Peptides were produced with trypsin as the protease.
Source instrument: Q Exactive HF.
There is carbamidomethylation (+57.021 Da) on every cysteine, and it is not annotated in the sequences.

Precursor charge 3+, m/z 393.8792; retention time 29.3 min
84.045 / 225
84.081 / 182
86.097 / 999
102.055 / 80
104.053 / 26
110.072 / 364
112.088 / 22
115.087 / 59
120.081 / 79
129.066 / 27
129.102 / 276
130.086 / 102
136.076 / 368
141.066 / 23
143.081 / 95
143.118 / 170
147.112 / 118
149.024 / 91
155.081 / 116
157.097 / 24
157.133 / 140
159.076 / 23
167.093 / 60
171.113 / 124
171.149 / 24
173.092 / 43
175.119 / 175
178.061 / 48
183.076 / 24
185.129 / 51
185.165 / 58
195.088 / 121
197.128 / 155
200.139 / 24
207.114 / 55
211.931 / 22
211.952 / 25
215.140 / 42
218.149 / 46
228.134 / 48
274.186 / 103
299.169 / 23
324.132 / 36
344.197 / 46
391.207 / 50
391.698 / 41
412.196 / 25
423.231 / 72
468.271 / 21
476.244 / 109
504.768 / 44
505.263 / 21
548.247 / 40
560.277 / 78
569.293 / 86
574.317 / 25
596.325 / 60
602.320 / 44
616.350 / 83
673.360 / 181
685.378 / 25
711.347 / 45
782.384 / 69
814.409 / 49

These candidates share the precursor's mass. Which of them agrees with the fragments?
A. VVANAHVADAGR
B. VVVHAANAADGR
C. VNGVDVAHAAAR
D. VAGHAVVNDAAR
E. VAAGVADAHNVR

Select E (VAAGVADAHNVR). Compare the matched b and y ions: 1 for A, 1 for B, 2 for C, 4 for D and 9 for E.

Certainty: 99%
Fragment matches:
ion	m/z
immonium H	110.072
immonium R-NH3	112.088
a(2)	143.118
b(2)	171.113
y(1)	175.119
y(2)	274.186
b(4)	299.169
y(7)++	391.698
y(10)++	505.263
y(5)	596.325
y(6)	711.347
y(7)	782.384